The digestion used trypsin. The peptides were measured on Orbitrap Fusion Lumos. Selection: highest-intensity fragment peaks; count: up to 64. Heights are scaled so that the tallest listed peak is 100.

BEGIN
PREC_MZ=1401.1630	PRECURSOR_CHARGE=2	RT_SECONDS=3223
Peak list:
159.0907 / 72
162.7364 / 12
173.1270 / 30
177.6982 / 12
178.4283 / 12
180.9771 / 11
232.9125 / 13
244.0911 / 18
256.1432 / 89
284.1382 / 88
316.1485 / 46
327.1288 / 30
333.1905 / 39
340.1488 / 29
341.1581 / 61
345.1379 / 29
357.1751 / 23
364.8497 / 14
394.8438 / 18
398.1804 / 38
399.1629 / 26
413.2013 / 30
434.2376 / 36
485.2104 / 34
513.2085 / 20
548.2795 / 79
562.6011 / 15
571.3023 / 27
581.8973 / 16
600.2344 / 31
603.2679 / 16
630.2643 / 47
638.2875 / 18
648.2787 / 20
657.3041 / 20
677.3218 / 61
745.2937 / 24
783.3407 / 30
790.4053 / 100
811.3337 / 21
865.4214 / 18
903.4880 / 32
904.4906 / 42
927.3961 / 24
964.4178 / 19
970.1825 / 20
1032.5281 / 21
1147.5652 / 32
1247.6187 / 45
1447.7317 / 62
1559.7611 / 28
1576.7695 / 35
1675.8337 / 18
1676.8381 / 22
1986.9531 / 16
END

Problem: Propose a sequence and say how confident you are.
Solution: TVDPWGGSYYVESLTNEILENTWK
Probability: 99%
Could also be: none in contention

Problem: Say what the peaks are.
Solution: 159.0907 immonium W, 173.1270 a(2), 244.0911 int(NE), 256.1432 int(PW-CO), 284.1382 int(PW), 316.1485 b(3), 327.1288 int(TNE-H2O), 333.1905 y(2), 341.1581 int(PWG), 345.1379 int(TNE), 357.1751 int(NEI), 398.1804 int(PWGG), 399.1629 int(DPW), 413.2013 b(4), 434.2376 y(3), 485.2104 int(PWGGS), 548.2795 y(4), 638.2875 b(6)-H2O, 648.2787 int(PWGGSY), 677.3218 y(5), 790.4053 y(6), 903.4880 y(7), 1032.5281 y(8), 1247.6187 y(10), 1447.7317 y(12), 1559.7611 y(13)-NH3, 1576.7695 y(13), 1675.8337 y(14), 1676.8381 y(14) M+1